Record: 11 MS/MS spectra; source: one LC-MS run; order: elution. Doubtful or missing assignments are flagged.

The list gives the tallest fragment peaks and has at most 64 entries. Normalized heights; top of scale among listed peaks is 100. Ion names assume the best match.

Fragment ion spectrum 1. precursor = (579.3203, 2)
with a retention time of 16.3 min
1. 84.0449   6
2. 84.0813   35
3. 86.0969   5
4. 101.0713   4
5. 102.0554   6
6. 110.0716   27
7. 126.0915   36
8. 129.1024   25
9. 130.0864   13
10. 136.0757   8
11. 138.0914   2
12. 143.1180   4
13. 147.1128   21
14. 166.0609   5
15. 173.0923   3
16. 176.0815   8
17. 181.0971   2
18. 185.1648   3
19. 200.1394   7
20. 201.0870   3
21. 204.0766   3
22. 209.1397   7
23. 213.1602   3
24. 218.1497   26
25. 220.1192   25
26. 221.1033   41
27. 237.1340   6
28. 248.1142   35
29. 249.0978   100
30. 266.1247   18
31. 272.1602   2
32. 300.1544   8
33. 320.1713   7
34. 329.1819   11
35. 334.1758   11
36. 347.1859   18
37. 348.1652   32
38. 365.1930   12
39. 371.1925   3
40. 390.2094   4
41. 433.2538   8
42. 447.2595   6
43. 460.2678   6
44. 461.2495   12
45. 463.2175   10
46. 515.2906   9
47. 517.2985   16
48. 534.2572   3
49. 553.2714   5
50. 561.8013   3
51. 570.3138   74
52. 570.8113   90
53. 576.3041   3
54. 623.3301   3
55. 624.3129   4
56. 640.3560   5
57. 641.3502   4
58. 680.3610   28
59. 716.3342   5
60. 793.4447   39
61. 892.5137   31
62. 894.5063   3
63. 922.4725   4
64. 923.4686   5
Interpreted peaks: [(147.1128, "y1+"), (218.1497, "y2+"), (517.2985, "y4+"), (680.3610, "y5+"), (793.4447, "y6+"), (892.5137, "y7+"), (515.2906, "y8++"), (266.1247, "b2+"), (365.1930, "b3+"), (129.1024, "y1-H2O+"), (130.0864, "y1-NH3+"), (200.1394, "y2-H2O+"), (329.1819, "y3-H2O+"), (248.1142, "b2-H2O+"), (249.0978, "b2-NH3+"), (348.1652, "b3-NH3+"), (460.2678, "b4-H2O+"), (461.2495, "b4-NH3+"), (623.3301, "b5-H2O+"), (624.3129, "b5-NH3+"), (922.4725, "b7-H2O+"), (923.4686, "b7-NH3+"), (101.0713, "a1+"), (570.3138, "p-H2O++"), (570.8113, "p-NH3++"), (173.0923, "internal EA-CO"), (185.1648, "internal VL-CO"), (201.0870, "internal EA"), (209.1397, "internal HV-CO"), (213.1602, "internal VL"), (237.1340, "internal HV"), (272.1602, "internal K(ac)E-CO"), (300.1544, "internal K(ac)E"), (334.1758, "internal YK(ac)"), (371.1925, "internal K(ac)EA"), (447.2595, "internal LYK(ac)"), (463.2175, "internal YK(ac)E"), (534.2572, "internal YK(ac)EA"), (576.3041, "internal LYK(ac)E"), (84.0449, "imm E-H2O"), (84.0813, "imm K-NH3"), (86.0969, "imm L/I"), (102.0554, "imm E"), (110.0716, "imm H"), (126.0915, "imm K(ac)-NH3"), (136.0757, "imm Y"), (143.1180, "imm K(ac)")]
Plausible peptides: {"QHVLYK(ac)EAK": "possible", "QHVIYK(ac)EAK": "possible"}
The sequence fits with Ile and with Leu.
Observed mass: 1156.626 Da

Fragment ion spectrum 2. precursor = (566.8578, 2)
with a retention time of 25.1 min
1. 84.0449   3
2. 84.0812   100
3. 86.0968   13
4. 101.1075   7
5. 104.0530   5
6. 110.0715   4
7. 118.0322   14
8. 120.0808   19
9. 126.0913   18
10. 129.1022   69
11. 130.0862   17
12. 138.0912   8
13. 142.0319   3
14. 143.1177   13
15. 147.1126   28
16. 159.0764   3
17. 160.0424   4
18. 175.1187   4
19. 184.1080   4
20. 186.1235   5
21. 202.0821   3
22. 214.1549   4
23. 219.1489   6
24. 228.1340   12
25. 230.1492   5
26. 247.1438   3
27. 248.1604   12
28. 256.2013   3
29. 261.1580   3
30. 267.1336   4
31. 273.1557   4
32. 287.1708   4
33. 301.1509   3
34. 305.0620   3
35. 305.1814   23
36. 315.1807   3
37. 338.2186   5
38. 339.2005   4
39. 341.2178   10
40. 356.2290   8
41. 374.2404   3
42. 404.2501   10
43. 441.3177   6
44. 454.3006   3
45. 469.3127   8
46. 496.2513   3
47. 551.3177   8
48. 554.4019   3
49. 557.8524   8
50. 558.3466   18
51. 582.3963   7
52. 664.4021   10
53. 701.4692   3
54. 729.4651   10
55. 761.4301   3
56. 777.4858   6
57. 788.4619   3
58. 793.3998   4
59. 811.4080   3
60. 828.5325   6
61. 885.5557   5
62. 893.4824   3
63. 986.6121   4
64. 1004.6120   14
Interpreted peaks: [(147.1126, "y1+"), (248.1604, "y2+"), (305.1814, "y3+"), (404.2501, "y4+"), (551.3177, "y5+"), (664.4021, "y6+"), (777.4858, "y7+"), (1004.6120, "y9+"), (186.1235, "b2+"), (356.2290, "b3+"), (469.3127, "b4+"), (582.3963, "b5+"), (729.4651, "b6+"), (828.5325, "b7+"), (885.5557, "b8+"), (129.1022, "y1-H2O+"), (130.0862, "y1-NH3+"), (230.1492, "y2-H2O+"), (287.1708, "y3-H2O+"), (338.2186, "b3-H2O+"), (339.2005, "b3-NH3+"), (101.1075, "a1+"), (441.3177, "a4+"), (554.4019, "a5+"), (701.4692, "a6+"), (557.8524, "p-H2O++"), (558.3466, "p-NH3++"), (159.0764, "internal GT"), (219.1489, "internal FV-CO"), (228.1340, "internal GK(ac)"), (247.1438, "internal FV"), (261.1580, "internal LF"), (341.2178, "internal GK(ac)I"), (374.2404, "internal ILF"), (454.3006, "internal GK(ac)IL"), (84.0812, "imm K-NH3"), (86.0968, "imm L/I"), (120.0808, "imm F"), (126.0913, "imm K(ac)-NH3"), (143.1177, "imm K(ac)")]
Plausible peptides: {"KGK(ac)ILFVGTK": "probable"}
Precursor error: -0.5 ppm
Observed mass: 1131.701 Da

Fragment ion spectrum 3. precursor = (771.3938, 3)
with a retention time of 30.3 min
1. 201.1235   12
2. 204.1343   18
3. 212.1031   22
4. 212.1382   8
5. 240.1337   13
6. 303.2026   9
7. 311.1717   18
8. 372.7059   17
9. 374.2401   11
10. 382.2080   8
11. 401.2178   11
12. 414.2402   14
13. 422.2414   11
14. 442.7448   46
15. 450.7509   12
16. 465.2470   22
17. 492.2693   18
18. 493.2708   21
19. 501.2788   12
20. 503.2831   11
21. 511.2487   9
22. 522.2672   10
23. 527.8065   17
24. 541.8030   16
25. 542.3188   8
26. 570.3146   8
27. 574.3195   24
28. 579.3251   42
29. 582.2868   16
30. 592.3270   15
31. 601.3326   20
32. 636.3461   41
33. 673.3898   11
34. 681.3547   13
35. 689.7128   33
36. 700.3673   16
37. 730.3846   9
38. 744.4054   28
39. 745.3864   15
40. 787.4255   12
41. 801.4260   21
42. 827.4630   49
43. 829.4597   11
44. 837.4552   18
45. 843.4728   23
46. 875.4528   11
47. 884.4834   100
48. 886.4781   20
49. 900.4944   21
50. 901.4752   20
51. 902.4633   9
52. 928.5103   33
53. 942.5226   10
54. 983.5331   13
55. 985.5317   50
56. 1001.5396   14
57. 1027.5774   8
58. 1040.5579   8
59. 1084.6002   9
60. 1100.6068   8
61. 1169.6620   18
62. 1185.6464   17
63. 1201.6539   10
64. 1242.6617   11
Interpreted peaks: [(700.3673, "y13++"), (942.5226, "y18++")]
Plausible peptides: {"(cam)-AGDQIQSGVDAAIKP(ox)GNTLPMR": "unlikely", "(cam)-AGDQIQSGVDAAIKPGNTLPM(ox)R": "unlikely", "AGD(cam)QIQSGVDAAIKPGNTLPM(ox)R": "unlikely"}
The fragments leave the site open.
Observed mass: 2311.160 Da

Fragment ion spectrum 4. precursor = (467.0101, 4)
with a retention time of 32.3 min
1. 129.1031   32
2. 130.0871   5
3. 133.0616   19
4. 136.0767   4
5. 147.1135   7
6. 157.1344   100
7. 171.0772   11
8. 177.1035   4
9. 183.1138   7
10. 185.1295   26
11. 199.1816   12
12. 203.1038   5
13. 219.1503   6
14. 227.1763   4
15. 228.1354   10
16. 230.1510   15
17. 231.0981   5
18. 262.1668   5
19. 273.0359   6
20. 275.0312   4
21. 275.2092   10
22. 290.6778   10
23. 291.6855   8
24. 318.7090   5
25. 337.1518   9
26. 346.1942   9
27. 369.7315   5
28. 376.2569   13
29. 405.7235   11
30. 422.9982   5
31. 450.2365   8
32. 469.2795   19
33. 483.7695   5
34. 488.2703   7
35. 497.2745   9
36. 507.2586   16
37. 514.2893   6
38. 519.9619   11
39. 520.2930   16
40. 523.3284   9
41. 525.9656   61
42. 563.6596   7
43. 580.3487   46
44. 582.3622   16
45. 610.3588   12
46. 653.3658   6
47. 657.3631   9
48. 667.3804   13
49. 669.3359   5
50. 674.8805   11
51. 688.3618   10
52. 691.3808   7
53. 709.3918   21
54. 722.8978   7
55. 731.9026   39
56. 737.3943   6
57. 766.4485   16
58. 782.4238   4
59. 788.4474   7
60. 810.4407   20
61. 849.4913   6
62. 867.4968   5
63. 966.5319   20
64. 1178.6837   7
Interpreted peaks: [(147.1135, "y1+"), (275.2092, "y2+"), (376.2569, "y3+"), (523.3284, "y4+"), (262.1668, "y4++"), (580.3487, "y5+"), (290.6778, "y5++"), (709.3918, "y6+"), (810.4407, "y7+"), (405.7235, "y7++"), (966.5319, "y9+"), (483.7695, "y9++"), (1178.6837, "y11+"), (469.2795, "b4+"), (129.1031, "y1-H2O+"), (130.0871, "y1-NH3+"), (691.3808, "y6-H2O+"), (346.1942, "y6-H2O++"), (669.3359, "b6-H2O+")]
Plausible peptides: {"(cam)-ALLNSMVIGVTEGFTKK": "possible", "ALLNSM(cam)VIGVTEGFTKK": "unlikely"}
The fragments leave the site open.
Observed mass: 1864.011 Da

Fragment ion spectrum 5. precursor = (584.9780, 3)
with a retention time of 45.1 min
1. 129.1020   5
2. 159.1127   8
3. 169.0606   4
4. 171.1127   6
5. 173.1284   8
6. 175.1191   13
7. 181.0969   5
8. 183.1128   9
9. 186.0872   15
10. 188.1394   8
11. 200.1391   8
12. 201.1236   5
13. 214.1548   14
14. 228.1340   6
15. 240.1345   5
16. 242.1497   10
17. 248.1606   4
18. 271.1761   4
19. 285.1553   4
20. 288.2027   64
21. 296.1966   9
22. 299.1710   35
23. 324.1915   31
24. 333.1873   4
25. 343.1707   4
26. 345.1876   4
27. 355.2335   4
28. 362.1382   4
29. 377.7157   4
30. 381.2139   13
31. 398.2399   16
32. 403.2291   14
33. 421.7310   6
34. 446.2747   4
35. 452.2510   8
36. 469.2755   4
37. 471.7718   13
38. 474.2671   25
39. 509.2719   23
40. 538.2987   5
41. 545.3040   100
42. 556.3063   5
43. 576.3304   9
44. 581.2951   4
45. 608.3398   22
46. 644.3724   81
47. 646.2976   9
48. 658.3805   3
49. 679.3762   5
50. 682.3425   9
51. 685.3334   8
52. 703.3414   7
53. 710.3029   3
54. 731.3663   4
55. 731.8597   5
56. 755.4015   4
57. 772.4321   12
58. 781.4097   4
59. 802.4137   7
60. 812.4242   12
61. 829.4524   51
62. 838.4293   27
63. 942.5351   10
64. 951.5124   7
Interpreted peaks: [(248.1606, "y2+"), (452.2510, "y4+"), (581.2951, "y5+"), (682.3425, "y6+"), (781.4097, "y7+"), (838.4293, "y8+"), (951.5124, "y9+"), (242.1497, "b2+"), (355.2335, "b3+"), (469.2755, "b4+"), (556.3063, "b5+"), (703.3414, "b6+"), (802.4137, "b7+"), (129.1020, "y1-H2O+"), (538.2987, "b5-H2O+"), (685.3334, "b6-H2O+"), (214.1548, "a2+")]
Plausible peptides: {"(cam)-ALLNSM(ox)VIGVTEGFTK": "possible"}
Observed mass: 1751.912 Da

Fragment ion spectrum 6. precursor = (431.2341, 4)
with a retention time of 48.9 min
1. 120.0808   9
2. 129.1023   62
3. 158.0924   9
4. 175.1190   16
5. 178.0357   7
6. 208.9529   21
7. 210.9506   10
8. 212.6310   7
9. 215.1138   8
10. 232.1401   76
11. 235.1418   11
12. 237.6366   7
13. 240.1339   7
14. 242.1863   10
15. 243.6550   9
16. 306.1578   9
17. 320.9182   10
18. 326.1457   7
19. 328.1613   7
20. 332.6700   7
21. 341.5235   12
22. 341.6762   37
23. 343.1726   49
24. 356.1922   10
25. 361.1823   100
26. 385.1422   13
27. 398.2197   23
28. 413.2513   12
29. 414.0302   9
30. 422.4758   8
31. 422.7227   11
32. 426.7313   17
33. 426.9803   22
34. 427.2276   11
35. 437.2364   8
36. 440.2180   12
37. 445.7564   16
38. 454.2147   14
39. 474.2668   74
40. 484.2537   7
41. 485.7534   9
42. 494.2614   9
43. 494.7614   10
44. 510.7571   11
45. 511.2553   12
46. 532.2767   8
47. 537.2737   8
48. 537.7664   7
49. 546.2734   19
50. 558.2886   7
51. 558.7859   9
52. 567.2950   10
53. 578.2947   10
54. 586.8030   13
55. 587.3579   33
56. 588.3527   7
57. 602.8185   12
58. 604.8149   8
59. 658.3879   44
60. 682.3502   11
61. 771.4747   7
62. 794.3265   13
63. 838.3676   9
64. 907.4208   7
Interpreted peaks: none
Plausible peptides: unidentified
Observed mass: 1720.907 Da

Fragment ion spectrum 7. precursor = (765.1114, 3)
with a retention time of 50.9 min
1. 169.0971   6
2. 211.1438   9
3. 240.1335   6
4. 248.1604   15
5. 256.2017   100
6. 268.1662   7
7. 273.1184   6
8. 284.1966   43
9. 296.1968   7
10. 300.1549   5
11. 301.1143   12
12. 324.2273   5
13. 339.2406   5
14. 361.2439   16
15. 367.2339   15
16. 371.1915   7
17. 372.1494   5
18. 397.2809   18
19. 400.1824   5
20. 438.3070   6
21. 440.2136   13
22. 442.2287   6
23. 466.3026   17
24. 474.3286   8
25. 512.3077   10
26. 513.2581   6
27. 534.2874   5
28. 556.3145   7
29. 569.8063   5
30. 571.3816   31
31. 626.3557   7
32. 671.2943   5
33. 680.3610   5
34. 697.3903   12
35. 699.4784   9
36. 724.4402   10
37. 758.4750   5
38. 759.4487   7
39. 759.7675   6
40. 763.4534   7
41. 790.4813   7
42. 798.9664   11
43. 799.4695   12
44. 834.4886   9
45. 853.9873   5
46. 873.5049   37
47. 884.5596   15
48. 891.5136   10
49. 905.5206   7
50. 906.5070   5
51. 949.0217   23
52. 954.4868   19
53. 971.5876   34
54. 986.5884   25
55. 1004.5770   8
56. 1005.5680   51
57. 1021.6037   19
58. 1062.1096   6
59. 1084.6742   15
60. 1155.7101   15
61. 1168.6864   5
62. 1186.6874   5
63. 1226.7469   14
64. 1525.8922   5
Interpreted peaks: [(248.1604, "y2+"), (361.2439, "y3+"), (474.3286, "y4+"), (571.3816, "y5+"), (699.4784, "y6+"), (884.5596, "y8+"), (971.5876, "y9+"), (1084.6742, "y10+"), (1155.7101, "y11+"), (1226.7469, "y12+"), (1525.8922, "y15+"), (763.4534, "y15++"), (798.9664, "y16++"), (834.4886, "y17++"), (891.5136, "y18++"), (949.0217, "y19++"), (1005.5680, "y20++"), (1062.1096, "y21++"), (284.1966, "b2+"), (397.2809, "b3+"), (512.3077, "b4+"), (626.3557, "b5+"), (697.3903, "b6+"), (954.4868, "b9+"), (534.2874, "b10++"), (569.8063, "b11++"), (680.3610, "b6-NH3+"), (256.2017, "a2+"), (211.1438, "internal PL"), (273.1184, "internal SGQ"), (300.1549, "internal ADL"), (301.1143, "internal DNA"), (324.2273, "internal PLI"), (339.2406, "internal KPL"), (371.1915, "internal AADL"), (372.1494, "internal DNAA"), (799.4695, "y16++ isotope")]
Plausible peptides: {"K(ac)LLDNAAADLAAISGQKPLITK": "probable"}
Precursor error: +3.1 ppm
Observed mass: 2292.312 Da

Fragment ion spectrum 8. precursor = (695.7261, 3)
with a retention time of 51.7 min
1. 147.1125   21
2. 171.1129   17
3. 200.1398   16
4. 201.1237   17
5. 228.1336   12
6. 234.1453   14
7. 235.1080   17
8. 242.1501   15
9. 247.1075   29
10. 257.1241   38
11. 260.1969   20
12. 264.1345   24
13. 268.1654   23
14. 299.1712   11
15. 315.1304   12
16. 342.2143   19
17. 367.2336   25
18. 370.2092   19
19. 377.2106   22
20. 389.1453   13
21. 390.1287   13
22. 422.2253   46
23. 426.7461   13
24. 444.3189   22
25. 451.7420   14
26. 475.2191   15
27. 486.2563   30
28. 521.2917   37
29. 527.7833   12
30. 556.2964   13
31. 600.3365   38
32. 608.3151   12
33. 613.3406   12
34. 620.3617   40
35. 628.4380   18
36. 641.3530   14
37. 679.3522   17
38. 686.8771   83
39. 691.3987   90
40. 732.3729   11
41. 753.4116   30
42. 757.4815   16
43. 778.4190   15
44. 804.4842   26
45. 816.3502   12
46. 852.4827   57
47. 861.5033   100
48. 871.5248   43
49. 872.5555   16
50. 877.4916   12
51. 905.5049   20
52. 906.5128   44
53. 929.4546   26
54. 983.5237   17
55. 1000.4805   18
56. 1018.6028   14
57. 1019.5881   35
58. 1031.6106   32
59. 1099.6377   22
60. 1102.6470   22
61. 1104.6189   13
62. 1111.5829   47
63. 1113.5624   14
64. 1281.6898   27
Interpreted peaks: [(147.1125, "y1+"), (234.1453, "y2+"), (422.2253, "y4+"), (521.2917, "y5+"), (620.3617, "y6+"), (691.3987, "y7+"), (804.4842, "y8+"), (861.5033, "y9+"), (1031.6106, "y11+"), (1102.6470, "y12+"), (486.2563, "b4+"), (753.4116, "b6+"), (377.2106, "b6++"), (852.4827, "b7+"), (426.7461, "b7++"), (983.5237, "b8+"), (527.7833, "b9++"), (1111.5829, "b10+"), (556.2964, "b10++"), (1281.6898, "b12+"), (641.3530, "b12++"), (171.1129, "internal GL"), (228.1336, "internal GLG"), (242.1501, "internal AGL"), (268.1654, "internal PK(ac)"), (299.1712, "internal AGLG"), (367.2336, "internal PK(ac)V")]
Plausible peptides: {"KDELPK(ac)VMAGLGIAVVSTSK": "probable"}
Precursor error: +0.6 ppm
Observed mass: 2084.156 Da

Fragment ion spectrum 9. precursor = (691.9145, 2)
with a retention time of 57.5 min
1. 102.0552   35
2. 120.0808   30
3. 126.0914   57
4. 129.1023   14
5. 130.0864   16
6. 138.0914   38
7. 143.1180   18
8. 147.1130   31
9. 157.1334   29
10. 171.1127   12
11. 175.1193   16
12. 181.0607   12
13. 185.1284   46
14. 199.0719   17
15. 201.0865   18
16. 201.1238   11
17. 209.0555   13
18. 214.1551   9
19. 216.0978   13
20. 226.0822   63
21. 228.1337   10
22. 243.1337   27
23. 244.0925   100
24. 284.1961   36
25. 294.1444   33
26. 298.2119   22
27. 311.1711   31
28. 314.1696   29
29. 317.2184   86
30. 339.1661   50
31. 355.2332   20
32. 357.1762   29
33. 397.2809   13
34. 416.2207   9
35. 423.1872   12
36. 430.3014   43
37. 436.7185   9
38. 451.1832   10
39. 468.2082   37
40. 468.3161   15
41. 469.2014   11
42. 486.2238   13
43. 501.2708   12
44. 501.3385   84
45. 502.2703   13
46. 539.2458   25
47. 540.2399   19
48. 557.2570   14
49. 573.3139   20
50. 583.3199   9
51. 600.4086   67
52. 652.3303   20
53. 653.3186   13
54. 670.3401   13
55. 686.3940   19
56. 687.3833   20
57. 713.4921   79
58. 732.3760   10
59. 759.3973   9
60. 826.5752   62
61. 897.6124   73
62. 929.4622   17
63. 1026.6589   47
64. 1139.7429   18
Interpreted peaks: [(147.1130, "y1+"), (317.2184, "y2+"), (430.3014, "y3+"), (501.3385, "y4+"), (600.4086, "y5+"), (713.4921, "y6+"), (826.5752, "y7+"), (897.6124, "y8+"), (1026.6589, "y9+"), (1139.7429, "y10+"), (244.0925, "b2+"), (357.1762, "b3+"), (486.2238, "b4+"), (557.2570, "b5+"), (670.3401, "b6+"), (129.1023, "y1-H2O+"), (130.0864, "y1-NH3+"), (226.0822, "b2-H2O+"), (339.1661, "b3-H2O+"), (468.2082, "b4-H2O+"), (539.2458, "b5-H2O+"), (652.3303, "b6-H2O+"), (653.3186, "b6-NH3+"), (102.0552, "a1+"), (216.0978, "a2+"), (157.1334, "internal AL-CO"), (171.1127, "internal VA"), (185.1284, "internal AL"), (201.0865, "internal EA"), (228.1337, "internal NL"), (243.1337, "internal LE"), (284.1961, "internal LK(ac)"), (298.2119, "internal ALL"), (314.1696, "internal LEA"), (355.2332, "internal ALK(ac)"), (397.2809, "internal ALLV"), (126.0914, "imm K(ac)-NH3"), (143.1180, "imm K(ac)")]
Plausible peptides: {"ENLEALLVALK(ac)K": "probable"}
Precursor error: -2.6 ppm
Observed mass: 1381.814 Da

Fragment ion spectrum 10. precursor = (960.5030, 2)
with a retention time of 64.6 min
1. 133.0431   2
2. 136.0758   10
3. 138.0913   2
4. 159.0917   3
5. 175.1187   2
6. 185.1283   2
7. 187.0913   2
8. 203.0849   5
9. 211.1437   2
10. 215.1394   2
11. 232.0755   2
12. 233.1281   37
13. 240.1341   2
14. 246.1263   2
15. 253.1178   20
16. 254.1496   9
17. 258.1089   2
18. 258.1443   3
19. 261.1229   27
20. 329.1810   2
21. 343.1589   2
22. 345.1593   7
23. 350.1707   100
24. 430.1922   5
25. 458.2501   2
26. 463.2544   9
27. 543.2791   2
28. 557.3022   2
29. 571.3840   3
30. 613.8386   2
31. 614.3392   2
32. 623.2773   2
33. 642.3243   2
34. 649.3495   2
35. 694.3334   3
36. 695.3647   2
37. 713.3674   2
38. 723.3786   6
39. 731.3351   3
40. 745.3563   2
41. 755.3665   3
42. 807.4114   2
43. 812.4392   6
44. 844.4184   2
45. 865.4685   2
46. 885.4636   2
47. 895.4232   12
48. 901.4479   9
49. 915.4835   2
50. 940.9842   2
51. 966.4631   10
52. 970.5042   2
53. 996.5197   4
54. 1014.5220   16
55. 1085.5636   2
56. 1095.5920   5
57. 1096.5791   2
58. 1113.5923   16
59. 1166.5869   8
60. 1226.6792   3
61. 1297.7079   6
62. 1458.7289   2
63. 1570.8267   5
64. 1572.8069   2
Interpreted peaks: [(253.1178, "y2+"), (350.1707, "y3+"), (463.2544, "y4+"), (623.2773, "y5+"), (694.3334, "y6+"), (807.4114, "y7+"), (203.0849, "b2+"), (731.3351, "b7+"), (844.4184, "b8+"), (901.4479, "b9+"), (1014.5220, "b10+"), (1113.5923, "b11+"), (557.3022, "b11++"), (1226.6792, "b12+"), (613.8386, "b12++"), (1297.7079, "b13+"), (1570.8267, "b15+"), (996.5197, "b10-H2O+"), (1095.5920, "b11-H2O+"), (1096.5791, "b11-NH3+"), (185.1283, "internal IA"), (211.1437, "internal LP"), (232.0755, "internal AC(cam)"), (233.1281, "internal PY-CO"), (240.1341, "internal SK(ac)-H2O"), (258.1443, "internal SK(ac)"), (261.1229, "internal PY"), (343.1589, "internal K(ac)GD"), (345.1593, "internal IAC(cam)"), (430.1922, "internal SK(ac)GD"), (133.0431, "imm C(cam)"), (136.0758, "imm Y"), (614.3392, "b12++ isotope")]
Plausible peptides: {"AMVSK(ac)GDLGLVIAC(cam)LPYA": "likely"}
Observed mass: 1918.991 Da

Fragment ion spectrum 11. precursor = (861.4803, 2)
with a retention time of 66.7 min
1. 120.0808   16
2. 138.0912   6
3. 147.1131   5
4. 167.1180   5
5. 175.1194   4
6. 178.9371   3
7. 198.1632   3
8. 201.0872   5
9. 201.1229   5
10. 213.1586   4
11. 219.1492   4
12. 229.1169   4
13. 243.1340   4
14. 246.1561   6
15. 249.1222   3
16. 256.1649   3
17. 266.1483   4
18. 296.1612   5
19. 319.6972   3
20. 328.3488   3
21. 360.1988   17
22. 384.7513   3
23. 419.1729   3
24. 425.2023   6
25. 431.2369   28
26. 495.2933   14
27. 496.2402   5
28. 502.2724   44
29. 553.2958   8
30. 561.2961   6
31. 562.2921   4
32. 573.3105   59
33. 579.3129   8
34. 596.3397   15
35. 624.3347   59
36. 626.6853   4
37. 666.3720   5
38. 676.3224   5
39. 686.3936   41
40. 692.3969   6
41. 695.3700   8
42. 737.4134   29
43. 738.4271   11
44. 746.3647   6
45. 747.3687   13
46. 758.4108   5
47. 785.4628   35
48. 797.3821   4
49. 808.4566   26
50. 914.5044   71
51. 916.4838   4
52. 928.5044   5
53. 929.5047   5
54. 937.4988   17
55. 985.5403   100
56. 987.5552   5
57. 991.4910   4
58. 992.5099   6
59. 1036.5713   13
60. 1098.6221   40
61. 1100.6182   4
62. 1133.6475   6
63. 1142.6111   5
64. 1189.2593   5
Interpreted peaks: [(175.1194, "y1+"), (246.1561, "y2+"), (360.1988, "y3+"), (431.2369, "y4+"), (502.2724, "y5+"), (573.3105, "y6+"), (686.3936, "y7+"), (785.4628, "y8+"), (914.5044, "y9+"), (985.5403, "y10+"), (1098.6221, "y11+"), (201.0872, "b2+"), (425.2023, "b4+"), (496.2402, "b5+"), (624.3347, "b6+"), (737.4134, "b7+"), (808.4566, "b8+"), (937.4988, "b9+"), (1036.5713, "b10+"), (296.1612, "b3-H2O+"), (596.3397, "a6+"), (201.1229, "internal EV-CO"), (213.1586, "internal VL"), (229.1169, "internal EV"), (243.1340, "internal EL"), (256.1649, "internal LAA")]
Plausible peptides: {"AELE(-h2o)AKLAEVLAAANAR": "likely", "AE(-h2o)LEAKLAEVLAAANAR": "unlikely"}
The fragments leave the site open.
Observed mass: 1720.946 Da

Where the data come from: Recorded for this sample: method: data-dependent acquisition. Proteolysis was carried out with trypsin. Method used for fragmentation: HCD.